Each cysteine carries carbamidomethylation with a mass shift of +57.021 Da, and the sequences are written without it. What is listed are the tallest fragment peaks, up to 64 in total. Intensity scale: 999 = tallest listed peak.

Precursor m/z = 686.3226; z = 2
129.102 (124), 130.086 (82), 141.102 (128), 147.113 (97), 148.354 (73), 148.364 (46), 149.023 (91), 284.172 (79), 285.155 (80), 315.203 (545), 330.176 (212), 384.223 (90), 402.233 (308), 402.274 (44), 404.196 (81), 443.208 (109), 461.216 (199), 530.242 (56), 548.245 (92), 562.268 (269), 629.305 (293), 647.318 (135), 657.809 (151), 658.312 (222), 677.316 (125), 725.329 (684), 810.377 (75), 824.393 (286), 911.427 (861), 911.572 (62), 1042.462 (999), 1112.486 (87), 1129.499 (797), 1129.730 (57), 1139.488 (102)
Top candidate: K[+114.0429]SMSVYCSPAK 0.99
Molecular formula: C57H94N16O19S2
Error: -1.2 ppm
Intensity explained: 84%
Source protein: Sarcoplasmic/endoplasmic reticulum calcium ATPase 1 (Atp2a1, Q8R429)
Position in protein: 492-502
Species: Mus musculus
Observed mass: 1370.631 Da
What each peak is: y9 = 1042.462; y8 = 911.427; y10 = 1129.499; y6 = 725.329; y3 = 315.203; y4 = 402.233; b5-18 = 629.305; y7 = 824.393; y5 = 562.268; b2 = 330.176; b3 = 461.216; b5 = 647.318; parent-18^2+ = 677.316; y1-18 = 129.102; b3-18 = 443.208; y1 = 147.113; b4 = 548.245; y4-18 = 384.223; y10-17 = 1112.486; y1-17 = 130.086; b6 = 810.377; b4-18 = 530.242

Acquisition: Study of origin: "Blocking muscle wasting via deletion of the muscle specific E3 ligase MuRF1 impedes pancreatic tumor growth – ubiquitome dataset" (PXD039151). Sample from Mus musculus. Tibialis anterior muscles pooled per group (3-6 mice), proteins extracted and trypsin digested, diGly (K-ε-GG) peptides enriched with the PTMScan Ubiquitin Remnant Motif kit, LC-MS/MS on Orbitrap Fusion Lumos. Experimental condition: material: tibialis anterior muscle (pooled); extract: diGly (K-ε-GG) ubiquitin remnant peptide enrichment. Enzymatic digestion was performed using trypsin. Tandem mass spectra were obtained on Orbitrap Fusion Lumos by means of HCD fragmentation.